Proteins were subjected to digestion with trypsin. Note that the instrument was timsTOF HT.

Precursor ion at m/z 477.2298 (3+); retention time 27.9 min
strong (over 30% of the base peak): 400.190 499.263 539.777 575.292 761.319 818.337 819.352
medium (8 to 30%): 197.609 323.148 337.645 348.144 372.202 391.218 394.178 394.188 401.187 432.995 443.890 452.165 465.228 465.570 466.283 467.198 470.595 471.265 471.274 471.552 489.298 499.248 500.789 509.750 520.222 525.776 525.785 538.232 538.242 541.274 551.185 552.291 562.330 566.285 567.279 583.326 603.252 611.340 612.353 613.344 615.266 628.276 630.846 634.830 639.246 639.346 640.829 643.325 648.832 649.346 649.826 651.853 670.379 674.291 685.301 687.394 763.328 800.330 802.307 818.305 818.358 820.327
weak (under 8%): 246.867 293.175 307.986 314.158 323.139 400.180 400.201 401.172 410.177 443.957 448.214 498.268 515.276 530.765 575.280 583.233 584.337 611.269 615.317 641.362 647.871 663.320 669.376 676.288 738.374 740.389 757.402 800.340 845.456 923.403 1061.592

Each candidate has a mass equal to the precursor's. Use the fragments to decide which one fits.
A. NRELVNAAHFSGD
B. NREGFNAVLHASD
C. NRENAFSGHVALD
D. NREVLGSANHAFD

D; NREVLGSANHAFD.

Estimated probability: 0.99
What each peak is: 499.263 = b4; 761.319 = y7; 400.190 = b3; 818.337 = y8; 575.292 = b11 2+; 539.777 = b10 2+; 471.552 = precursor-NH3 3+; 612.353 = b5; 603.252 = y5; 471.265 = a4; 800.330 = y8-H2O; 337.645 = y6 2+; 648.832 = b12 2+; 372.202 = a3; 674.291 = y6; 566.285 = b11-H2O 2+; 323.148 = internal ANH; 410.177 = internal SANH; 530.765 = b10-H2O 2+; 669.376 = b6